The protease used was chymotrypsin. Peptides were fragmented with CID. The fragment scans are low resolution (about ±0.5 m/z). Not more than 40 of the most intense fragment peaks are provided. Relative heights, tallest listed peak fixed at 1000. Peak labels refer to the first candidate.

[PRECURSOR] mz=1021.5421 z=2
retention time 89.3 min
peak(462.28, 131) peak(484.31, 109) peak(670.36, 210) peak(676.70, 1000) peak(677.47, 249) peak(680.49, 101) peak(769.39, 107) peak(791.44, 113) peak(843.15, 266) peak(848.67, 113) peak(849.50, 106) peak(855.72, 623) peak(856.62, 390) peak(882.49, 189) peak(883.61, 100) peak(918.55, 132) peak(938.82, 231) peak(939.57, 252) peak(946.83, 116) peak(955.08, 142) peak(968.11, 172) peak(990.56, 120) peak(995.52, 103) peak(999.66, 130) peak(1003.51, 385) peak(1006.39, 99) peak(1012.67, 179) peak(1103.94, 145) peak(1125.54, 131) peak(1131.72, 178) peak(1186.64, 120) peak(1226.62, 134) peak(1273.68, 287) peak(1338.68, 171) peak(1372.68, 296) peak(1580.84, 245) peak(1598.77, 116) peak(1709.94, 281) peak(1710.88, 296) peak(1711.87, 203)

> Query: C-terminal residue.
Serine, written S.

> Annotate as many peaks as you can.
462.28 y4, 1273.68 y11, 1372.68 y12 +V, 1598.77 y14 +PE, 1711.87 y15 +L, 670.36 b6, 769.39 b7 +V, 995.52 b9 +PE, 1338.68 b12 +TIE, 1580.84 b14 +LE, 918.55 b16(2+) +VR, 1012.67 prec-H2O(2+)

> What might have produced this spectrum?
SRSLPEVPETIELEVRTS
Confidence: secure